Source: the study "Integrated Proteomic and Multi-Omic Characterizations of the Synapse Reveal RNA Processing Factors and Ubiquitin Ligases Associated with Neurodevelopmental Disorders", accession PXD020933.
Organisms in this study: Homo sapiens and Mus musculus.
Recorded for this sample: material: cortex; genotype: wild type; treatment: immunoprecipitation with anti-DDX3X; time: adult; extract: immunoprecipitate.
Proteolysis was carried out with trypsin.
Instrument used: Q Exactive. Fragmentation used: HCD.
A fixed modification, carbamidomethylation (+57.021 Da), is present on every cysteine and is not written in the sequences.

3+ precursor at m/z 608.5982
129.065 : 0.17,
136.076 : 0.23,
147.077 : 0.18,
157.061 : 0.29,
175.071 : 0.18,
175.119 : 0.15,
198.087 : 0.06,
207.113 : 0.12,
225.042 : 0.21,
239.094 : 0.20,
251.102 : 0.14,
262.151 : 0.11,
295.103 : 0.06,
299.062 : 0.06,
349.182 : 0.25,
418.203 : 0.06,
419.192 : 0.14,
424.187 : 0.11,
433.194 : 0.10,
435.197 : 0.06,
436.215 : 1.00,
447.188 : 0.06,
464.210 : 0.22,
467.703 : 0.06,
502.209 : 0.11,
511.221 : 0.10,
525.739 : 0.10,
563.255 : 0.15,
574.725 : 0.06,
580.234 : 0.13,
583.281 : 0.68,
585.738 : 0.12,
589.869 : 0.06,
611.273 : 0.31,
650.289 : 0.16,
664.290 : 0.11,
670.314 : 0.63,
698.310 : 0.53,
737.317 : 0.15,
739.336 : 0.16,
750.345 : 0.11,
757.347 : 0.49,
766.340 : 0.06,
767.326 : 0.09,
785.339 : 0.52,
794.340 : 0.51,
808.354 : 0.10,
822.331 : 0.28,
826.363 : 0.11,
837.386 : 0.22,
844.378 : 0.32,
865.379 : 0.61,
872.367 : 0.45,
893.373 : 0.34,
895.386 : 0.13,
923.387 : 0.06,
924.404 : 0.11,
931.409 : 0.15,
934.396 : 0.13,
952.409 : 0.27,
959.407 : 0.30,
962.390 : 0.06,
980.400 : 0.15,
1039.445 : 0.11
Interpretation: DYRQSSGASSS(fo)SFSSSR
Conf.: very weak, 30%
Not ruled out: DYRQSSGASSSS(fo)FSSSR (very weak, 30%); DYRQSSGAS(fo)SSSFSSSR (very weak, 15%); DYRQSSGASS(fo)SSFSSSR (very weak, 5%)
The fragments leave the site open.
Peak annotations for the leading candidate: 129.065 = int(GA); 136.076 = imm. Y; 147.077 = int(SS-CO); 157.061 = int(SS-H2O); 175.071 = int(SS); 175.119 = y1; 251.102 = a2; 262.151 = y2; 349.182 = y3; 418.203 = y4-H2O; 419.192 = y4-NH3; 424.187 = b8-H2O++; 433.194 = b8++; 435.197 = b3; 436.215 = y4; 467.703 = b9-H2O++; 511.221 = b10-H2O++; 563.255 = b4; 583.281 = y5; 650.289 = b5; 670.314 = y6; 737.317 = b6; 767.326 = y7-H2O; 785.339 = y7; 794.340 = b7; 837.386 = a8; 865.379 = b8; 872.367 = y8; 934.396 = b9-H2O; 952.409 = b9; 959.407 = y9; 1039.445 = b10